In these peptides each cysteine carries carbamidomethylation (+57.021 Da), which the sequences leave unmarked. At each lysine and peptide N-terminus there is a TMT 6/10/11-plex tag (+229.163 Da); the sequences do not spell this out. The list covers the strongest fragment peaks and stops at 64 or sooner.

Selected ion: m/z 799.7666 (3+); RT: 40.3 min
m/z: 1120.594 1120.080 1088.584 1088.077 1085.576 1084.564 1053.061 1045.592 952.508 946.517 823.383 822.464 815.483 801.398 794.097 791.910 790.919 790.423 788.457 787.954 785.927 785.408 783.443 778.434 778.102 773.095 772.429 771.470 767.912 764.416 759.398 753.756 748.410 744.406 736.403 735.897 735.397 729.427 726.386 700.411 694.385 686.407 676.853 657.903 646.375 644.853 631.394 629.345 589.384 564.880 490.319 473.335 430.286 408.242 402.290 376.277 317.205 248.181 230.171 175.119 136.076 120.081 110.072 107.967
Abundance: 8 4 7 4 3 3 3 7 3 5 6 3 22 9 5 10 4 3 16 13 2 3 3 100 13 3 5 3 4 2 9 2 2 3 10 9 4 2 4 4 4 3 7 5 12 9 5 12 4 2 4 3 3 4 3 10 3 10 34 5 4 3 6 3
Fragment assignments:
778.434 p-CH4SO+++
230.171 cleaved tag
815.483 y5+
788.457 y10++ isotope
787.954 y10++
376.277 y1+
791.910 b10++
676.853 b8++
1045.592 y7+
823.383 b5+
946.517 y6+
794.097 p-NH3+++
490.319 y2+
726.386 b9++
589.384 y3+
700.411 y4-H2O+
408.242 y5++
430.286 b2+
317.205 b1+
402.290 a2+
Assignment: SIM(ox)MDGKDVMPEVNK (moderate, 65%); or SIMM(ox)DGKDVMPEVNK (very low, 35%)
Too few site-determining ions to place the modification firmly.
Source protein: Glucose-6-phosphate isomerase (Gpi, Q6P6V0) | Residues: 110-124 | Taxon: Rattus norvegicus | Neutral mass: 2396.278 Da

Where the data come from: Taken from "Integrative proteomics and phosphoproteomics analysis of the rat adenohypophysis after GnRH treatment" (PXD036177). The sample under study is from Rattus norvegicus. Sample details: material: adenohypophysis; multiplexed conditions: negative control and GnRH (gonadorelin) treated. The digest was prepared with trypsin. The mass spectrometer used was Q Exactive HF, with HCD as the fragmentation method.